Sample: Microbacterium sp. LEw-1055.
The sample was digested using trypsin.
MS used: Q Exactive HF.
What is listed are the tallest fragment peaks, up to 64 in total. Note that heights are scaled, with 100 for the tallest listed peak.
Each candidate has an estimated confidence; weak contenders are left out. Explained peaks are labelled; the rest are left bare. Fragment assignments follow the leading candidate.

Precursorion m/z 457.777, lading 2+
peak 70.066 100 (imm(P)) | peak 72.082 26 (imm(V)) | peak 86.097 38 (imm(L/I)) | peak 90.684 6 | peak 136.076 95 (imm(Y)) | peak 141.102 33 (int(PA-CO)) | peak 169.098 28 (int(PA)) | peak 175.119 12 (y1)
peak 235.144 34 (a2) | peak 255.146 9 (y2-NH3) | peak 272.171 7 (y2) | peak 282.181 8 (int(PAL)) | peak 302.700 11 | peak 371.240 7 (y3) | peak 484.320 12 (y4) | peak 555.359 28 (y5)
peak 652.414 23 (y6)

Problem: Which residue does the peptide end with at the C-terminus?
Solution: R (arginine).

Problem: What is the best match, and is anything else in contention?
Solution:
1. VYPALVPR | 0.99